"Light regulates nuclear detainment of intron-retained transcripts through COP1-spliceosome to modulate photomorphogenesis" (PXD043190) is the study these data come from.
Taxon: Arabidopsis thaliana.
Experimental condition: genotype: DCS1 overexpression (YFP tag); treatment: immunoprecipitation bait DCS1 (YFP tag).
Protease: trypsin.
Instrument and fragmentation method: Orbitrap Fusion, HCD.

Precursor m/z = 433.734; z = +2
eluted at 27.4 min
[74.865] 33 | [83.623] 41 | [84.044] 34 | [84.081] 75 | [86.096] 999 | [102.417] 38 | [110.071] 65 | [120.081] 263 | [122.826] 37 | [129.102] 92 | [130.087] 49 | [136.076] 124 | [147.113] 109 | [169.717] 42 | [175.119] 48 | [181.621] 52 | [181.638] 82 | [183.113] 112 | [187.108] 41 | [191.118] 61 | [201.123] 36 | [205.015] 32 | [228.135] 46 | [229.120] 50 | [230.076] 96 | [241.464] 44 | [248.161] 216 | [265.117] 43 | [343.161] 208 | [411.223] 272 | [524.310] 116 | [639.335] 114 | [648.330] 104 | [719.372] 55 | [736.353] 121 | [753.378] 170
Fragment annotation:
K-NH3 immonium	84.081
L/I immonium	86.096
y1-H2O	129.102
y1-NH3	130.087
Y immonium	136.076
y1	147.113
internal DL-CO	201.123
b2	228.135
internal DL	229.120
internal ND	230.076
y2	248.161
internal YT	265.117
b3	343.161
y3	411.223
y4	524.310
y5	639.335
y6-NH3	736.353
y6	753.378
Likeliest peptide: LNDLYTK (high)
Molecular formula: C39H63N9O13
Backbone bonds with an ion: 6 of 6
Protein match: Adenine nucleotide transporter BT1, chloroplastic/mitochondrial (BT1, Q9SUV1)
Position in protein: 69-75
Precursor neutral mass: 865.453 Da
Order not fixed by the main ion series: none